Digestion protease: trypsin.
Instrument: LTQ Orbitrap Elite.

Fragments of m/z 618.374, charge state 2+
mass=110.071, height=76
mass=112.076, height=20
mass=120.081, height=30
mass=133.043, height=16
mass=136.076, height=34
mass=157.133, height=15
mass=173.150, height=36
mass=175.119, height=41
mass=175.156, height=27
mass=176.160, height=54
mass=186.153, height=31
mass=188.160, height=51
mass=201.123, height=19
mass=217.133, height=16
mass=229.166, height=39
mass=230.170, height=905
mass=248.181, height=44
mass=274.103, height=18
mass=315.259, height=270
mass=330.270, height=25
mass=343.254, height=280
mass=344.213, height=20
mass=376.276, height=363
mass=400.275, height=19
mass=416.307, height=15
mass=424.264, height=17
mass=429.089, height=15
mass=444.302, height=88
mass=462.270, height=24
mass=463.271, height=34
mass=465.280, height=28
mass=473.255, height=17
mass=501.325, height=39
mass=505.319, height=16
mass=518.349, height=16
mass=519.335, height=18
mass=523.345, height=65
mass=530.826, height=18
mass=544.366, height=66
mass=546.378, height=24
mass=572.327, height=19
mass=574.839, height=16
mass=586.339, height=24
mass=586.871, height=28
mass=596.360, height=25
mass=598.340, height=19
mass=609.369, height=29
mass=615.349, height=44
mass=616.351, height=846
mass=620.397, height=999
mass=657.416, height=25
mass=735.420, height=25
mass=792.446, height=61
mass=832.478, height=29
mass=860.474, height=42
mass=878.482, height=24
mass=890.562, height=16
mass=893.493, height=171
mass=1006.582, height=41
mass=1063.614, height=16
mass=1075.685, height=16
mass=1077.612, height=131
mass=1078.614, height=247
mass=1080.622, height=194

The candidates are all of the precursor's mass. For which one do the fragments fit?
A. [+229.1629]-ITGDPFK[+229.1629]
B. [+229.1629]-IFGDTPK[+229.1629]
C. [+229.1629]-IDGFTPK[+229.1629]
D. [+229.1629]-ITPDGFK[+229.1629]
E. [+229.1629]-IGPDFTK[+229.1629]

Choice A ([+229.1629]-ITGDPFK[+229.1629]).

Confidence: confident
Fragment annotation: imm(F) 120.081; whole tag 230.170; TGD internal 274.103; a1 315.259; b1 343.254; y1 376.276; a2 416.307; b2 444.302; b3 501.325; y2 523.345; b4-H2O 598.340; parent-H2O^2+ 609.369; b4 616.351; y3 620.397; y4 735.420; y5 792.446; a6 832.478; b6 860.474; y6 893.493